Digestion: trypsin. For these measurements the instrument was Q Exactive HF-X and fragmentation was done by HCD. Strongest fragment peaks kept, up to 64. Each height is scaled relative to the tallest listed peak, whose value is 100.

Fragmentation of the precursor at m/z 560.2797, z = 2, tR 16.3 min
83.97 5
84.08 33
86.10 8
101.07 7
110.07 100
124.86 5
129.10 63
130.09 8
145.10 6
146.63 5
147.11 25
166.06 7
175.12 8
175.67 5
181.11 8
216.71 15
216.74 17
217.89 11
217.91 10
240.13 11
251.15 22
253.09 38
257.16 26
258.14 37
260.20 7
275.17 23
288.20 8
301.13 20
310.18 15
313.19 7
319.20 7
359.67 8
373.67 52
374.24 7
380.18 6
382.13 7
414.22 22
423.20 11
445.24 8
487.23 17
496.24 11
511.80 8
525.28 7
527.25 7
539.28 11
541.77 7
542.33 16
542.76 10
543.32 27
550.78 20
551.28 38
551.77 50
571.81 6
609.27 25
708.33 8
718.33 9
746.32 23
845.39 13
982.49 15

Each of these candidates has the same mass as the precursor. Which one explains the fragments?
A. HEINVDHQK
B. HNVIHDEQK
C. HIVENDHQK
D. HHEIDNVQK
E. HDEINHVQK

Best fit: E

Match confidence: firm
Identified fragments:
mz,ion
110.07,immonium H
129.10,y1-H2O
373.67,b6^2
551.77,parent-H2O^2 iso1
253.09,b2
551.28,parent-H2O^2
258.14,y2-NH3
84.08,immonium K-NH3
257.16,y2-H2O
609.27,b5
147.11,y1
746.32,b6
275.17,y2
487.23,b8^2
982.49,y8
845.39,b7
423.20,b7^2
86.10,immonium L/I
130.09,y1-NH3
374.24,y3
382.13,b3
101.07,immonium Q